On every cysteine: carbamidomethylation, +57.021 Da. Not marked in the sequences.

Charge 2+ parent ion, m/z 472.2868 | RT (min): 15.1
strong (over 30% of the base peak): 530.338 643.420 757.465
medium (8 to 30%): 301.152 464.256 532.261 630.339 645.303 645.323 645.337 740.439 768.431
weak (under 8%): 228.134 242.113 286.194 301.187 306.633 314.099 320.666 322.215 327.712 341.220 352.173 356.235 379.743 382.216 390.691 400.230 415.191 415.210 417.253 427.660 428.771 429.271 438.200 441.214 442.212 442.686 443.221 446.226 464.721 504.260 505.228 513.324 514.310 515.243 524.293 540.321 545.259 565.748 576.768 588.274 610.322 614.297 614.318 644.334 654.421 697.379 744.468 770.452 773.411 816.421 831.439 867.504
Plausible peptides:
1) SVNILNKR (99%)
Modified residues: none
Share of listed intensity explained: 54%
Order not shown by the fragments: N6-R8
Explained peaks: 228.134 int(NI), 301.152 b(3), 322.215 y(5)++, 400.230 y(3)-NH3, 417.253 y(3), 428.771 y(7)++, 530.338 y(4), 643.420 y(5), 740.439 y(6)-NH3, 757.465 y(6)
Probably co-isolated: KWTVEPGK (2+), giving 301.187 y(3), 630.339 y(6), 644.334 b(5), 816.421 y(7)

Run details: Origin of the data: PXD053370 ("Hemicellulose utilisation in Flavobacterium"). The sample material stems from Flavobacterium sp. F52. Recorded for this sample: strain: DSM2064 (UW101); material: whole cells; medium: minimal A medium with xyloglucan. The digest was prepared with trypsin. Acquired on Orbitrap Fusion.